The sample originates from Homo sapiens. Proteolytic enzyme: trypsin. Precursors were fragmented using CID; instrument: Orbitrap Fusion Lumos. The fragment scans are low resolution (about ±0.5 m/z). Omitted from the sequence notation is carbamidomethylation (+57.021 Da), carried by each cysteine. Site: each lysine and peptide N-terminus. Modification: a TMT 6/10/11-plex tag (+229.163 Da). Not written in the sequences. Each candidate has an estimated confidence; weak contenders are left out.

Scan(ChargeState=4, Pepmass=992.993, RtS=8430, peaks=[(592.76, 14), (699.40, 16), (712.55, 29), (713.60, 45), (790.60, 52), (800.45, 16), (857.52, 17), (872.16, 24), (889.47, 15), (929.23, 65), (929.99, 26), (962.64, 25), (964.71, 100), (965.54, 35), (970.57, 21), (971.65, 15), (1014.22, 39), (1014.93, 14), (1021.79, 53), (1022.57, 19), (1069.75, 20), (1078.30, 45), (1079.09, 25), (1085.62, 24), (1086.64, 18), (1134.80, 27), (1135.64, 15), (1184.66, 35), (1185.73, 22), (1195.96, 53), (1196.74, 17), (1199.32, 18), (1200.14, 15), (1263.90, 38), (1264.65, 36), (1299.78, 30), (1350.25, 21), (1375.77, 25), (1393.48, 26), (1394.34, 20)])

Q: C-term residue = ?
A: Arginine, R.

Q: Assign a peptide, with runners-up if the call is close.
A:
1. IQDLTGLDVSTAEELQVANYGVGGQYEPHFDFAR | 99%

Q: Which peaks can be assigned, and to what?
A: b4 = 699.40, y12²⁺ = 712.55, y14²⁺ = 790.60, b5 = 800.45, b6 = 857.52, y15²⁺ = 872.16, y7 = 889.47, y25³⁺ or y16²⁺ = 929.23, y17²⁺ = 964.71, b7 = 970.57, b7+i = 971.65, y18²⁺ = 1014.22, b17²⁺ = 1021.79, y19²⁺ = 1078.30, b8 = 1085.62, b8+i = 1086.64, y20²⁺ = 1134.80, b9 = 1184.66, b9+i = 1185.73, b20²⁺ = 1195.96, y21²⁺ = 1199.32, y22²⁺ = 1263.90, b22-H2O²⁺ = 1264.65, y25²⁺ = 1393.48

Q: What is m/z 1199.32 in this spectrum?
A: The peak at m/z 1199.32 is y21²⁺: the last 21 residues (ELQVANYGVGGQYEPHFDFAR), charge 2+.

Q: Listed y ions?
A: y7, y12, y14, y15, y17, y18, y19, y20, y21, y22 and y25.

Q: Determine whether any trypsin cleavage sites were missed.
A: None were missed.

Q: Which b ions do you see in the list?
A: b4, b5, b6, b7, b8, b9, b17 and b20.